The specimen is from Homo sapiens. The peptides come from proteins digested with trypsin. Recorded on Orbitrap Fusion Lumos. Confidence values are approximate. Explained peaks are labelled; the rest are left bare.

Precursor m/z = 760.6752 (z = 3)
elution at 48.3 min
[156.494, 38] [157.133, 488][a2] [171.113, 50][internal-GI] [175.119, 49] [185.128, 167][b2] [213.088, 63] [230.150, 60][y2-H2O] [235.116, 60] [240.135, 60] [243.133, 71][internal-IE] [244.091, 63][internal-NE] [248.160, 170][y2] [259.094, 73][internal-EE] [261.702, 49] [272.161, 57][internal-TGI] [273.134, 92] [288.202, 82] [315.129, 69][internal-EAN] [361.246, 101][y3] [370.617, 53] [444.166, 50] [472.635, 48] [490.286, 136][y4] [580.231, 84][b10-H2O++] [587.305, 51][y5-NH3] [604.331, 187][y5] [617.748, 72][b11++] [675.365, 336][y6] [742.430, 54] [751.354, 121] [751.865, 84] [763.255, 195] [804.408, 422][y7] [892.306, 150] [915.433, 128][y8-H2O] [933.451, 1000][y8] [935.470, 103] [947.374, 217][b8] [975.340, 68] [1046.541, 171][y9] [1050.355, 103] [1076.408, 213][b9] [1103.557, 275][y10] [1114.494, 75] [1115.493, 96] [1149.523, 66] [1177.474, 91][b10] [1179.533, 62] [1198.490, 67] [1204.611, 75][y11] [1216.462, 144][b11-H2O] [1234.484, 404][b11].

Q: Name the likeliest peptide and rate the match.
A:
1. AIEKDDC(cam)DETGIEEANELTK: very strong